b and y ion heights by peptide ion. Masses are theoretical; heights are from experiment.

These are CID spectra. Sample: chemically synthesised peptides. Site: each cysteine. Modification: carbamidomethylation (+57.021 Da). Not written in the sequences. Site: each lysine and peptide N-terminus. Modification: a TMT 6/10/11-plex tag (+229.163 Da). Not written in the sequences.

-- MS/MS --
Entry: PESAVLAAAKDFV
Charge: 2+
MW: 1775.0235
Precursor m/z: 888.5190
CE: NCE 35
MZ;norm. int.;annotation
456.266;140;b(2)
543.298;110;b(3)
614.335;210;b(4)
660.890;10;y(11)^2
698.932;250;b(10)^2
713.403;330;b(5)
737.440;110;y(4)
756.445;999;b(11)^2
808.477;160;y(5)
826.487;280;b(6)
829.980;360;b(12)^2
897.524;150;b(7)
950.551;260;y(7)
968.561;150;b(8)
1039.599;80;b(9)
1063.635;260;y(8)
1162.703;130;y(9)
1233.740;70;y(10)
1320.772;130;y(11)
1449.815;10;y(12)

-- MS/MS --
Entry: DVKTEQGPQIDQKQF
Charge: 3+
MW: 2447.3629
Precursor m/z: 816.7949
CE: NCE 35
MZ;norm. int.;annotation
345.197;100;b(1)
401.265;40;b(3)^2
444.266;30;b(2)
451.789;50;b(4)^2
516.310;350;b(5)^2
580.340;280;b(6)^2
608.851;330;b(7)^2
616.845;100;y(8)^2
645.356;30;y(9)^2
651.403;140;y(3)
657.377;80;b(8)^2
709.385;90;y(10)^2
721.406;549;b(9)^2
773.907;10;y(11)^2
777.948;250;b(10)^2
779.461;629;y(4)
801.523;170;b(3)
835.462;999;b(11)^2
894.488;410;y(5)
899.491;110;b(12)^2
902.571;30;b(4)
1003.060;100;y(13)^2
1007.572;200;y(6)
1031.614;110;b(5)
1052.594;250;y(14)^2
1078.120;40;b(13)^2
1135.631;30;y(7)
1159.672;150;b(6)
1216.694;110;b(7)
1232.684;120;y(8)
1289.705;150;y(9)
1417.764;40;y(10)
1441.805;20;b(9)
1546.806;10;y(11)
1554.889;20;b(10)
1647.854;10;y(12)
1669.916;40;b(11)

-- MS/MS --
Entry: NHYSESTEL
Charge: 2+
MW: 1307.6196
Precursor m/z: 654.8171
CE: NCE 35
MZ;norm. int.;annotation
261.145;10;y(2)
344.213;20;b(1)
362.192;20;y(3)
366.187;20;b(4)^2
430.709;220;b(5)^2
449.224;20;y(4)
474.225;120;b(6)^2
481.272;80;b(2)
524.748;80;b(7)^2
578.267;10;y(5)
589.270;999;b(8)^2
644.335;80;b(3)
731.367;60;b(4)
828.362;20;y(7)
860.410;160;b(5)
947.442;70;b(6)
1048.490;50;b(7)

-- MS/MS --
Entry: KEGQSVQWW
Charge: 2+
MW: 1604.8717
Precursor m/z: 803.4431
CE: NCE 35
MZ;norm. int.;annotation
391.176;10;y(2)
451.279;30;b(4)^2
494.795;90;b(5)^2
544.329;160;b(6)^2
587.428;40;b(1)
608.359;999;b(7)^2
701.398;270;b(8)^2
716.471;50;b(2)
773.492;10;b(3)
901.551;40;b(4)
988.583;40;b(5)
1087.651;100;b(6)
1215.710;100;b(7)

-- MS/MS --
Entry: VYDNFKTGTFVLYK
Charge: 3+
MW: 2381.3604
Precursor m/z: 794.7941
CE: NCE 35
MZ;norm. int.;annotation
329.239;177;b(1)
376.276;242;y(1)
492.302;97;b(2)
539.339;483;y(2)
607.329;967;b(3)
613.353;370;b(6)^2
652.423;548;y(3)
663.877;210;b(7)^2
692.387;193;b(8)^2
721.372;177;b(4)
742.911;500;b(9)^2
751.492;338;y(4)
757.971;210;y(9)^2
816.445;709;b(10)^2
831.505;145;y(10)^2
865.980;854;b(11)^2
868.440;64;b(5)
888.527;999;y(11)^2
898.560;242;y(5)
922.522;806;b(12)^2
946.040;145;y(12)^2
999.608;113;y(6)
1004.053;258;b(13)^2
1027.572;902;y(13)^2
1056.629;226;y(7)
1157.677;210;y(8)
1225.698;16;b(6)

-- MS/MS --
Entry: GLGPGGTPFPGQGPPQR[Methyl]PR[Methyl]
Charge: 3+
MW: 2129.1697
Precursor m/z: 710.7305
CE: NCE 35
MZ;norm. int.;annotation
228.656;20;y(3)^2
286.187;120;y(2)
287.192;170;b(1)
341.211;40;y(5)^2
389.738;200;y(6)^2
400.276;280;b(2)
418.248;140;y(7)^2
456.304;20;y(3)
457.297;370;b(3)
482.278;70;y(8)^2
510.789;30;y(9)^2
554.350;10;b(4)
559.315;599;y(10)^2
584.363;70;y(4)
611.371;110;b(5)
632.849;10;y(11)^2
668.393;280;b(6)
681.415;579;y(5)
731.899;30;y(13)^2
760.410;110;y(14)^2
769.441;979;b(7)
778.468;130;y(6)
788.921;50;y(15)^2
835.490;130;y(7)
837.447;639;y(16)^2
866.493;829;b(8)
922.500;420;y(18)^2
963.548;40;y(8)
971.528;130;b(18)^2
1013.562;999;b(9)
1020.570;30;y(9)
1117.623;120;y(10)
1167.636;50;b(11)
1264.691;20;y(11)
1295.695;80;b(12)
1352.716;100;b(13)

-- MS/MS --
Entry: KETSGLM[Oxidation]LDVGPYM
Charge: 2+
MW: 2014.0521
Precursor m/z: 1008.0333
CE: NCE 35
MZ;norm. int.;annotation
313.122;23;y(2)
410.174;102;y(3)
467.196;125;y(4)
566.264;91;y(5)
587.428;57;b(1)
611.349;136;b(7)^2
667.891;68;b(8)^2
681.291;34;y(6)
716.471;136;b(2)
725.405;999;b(9)^2
774.939;568;b(10)^2
794.375;68;y(7)
803.450;579;b(11)^2
817.518;45;b(3)
851.976;91;b(12)^2
904.550;79;b(4)
933.508;352;b(13)^2
941.411;45;y(8)
961.572;57;b(5)
1074.656;148;b(6)
1198.548;11;y(11)
1221.691;91;b(7)
1299.596;11;y(12)
1334.775;114;b(8)
1449.802;227;b(9)
1548.871;216;b(10)
1605.892;148;b(11)